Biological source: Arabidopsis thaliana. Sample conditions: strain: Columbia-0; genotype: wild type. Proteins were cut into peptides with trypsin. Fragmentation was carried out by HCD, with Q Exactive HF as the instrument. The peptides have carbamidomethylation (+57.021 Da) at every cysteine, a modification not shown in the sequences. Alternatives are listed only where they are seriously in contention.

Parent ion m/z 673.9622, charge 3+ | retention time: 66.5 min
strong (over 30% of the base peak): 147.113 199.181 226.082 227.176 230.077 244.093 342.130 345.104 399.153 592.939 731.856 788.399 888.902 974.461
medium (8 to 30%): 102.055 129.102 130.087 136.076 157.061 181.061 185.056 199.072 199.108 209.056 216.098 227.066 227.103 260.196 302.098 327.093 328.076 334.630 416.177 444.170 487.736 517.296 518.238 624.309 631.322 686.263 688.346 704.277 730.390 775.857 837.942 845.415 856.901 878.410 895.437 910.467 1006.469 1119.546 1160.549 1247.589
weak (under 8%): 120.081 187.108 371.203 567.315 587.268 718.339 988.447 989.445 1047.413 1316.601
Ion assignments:
y1 147.113
y3 371.203
y4 518.238
y5 631.322
y6 730.390
y7 845.415
y8 974.461
y8^2 487.736
y10 1160.549
y11 1247.589
y13^2 718.339
y14^2 775.857
y16^2 888.902
y16^3 592.939
b2 244.093
y1-18 129.102
y1-17 130.087
y8-64 910.467
y16-64^2 856.901
b2-18 226.082
b2-17 227.066
a1 102.055
a2 216.098
internal-PED 342.130
What it could be:
1. ENPEDSTSSVEDVLM[Oxidation]SHK (prob. 99%)
Molecular formula: C81H130N22O36S
Calculated mass: 2018.8739 Da
Mass error: -4.5 ppm
Share of listed intensity explained: 39%
Cleavages seen: 12 of 17
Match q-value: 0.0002
Precursor neutral mass: 2018.865 Da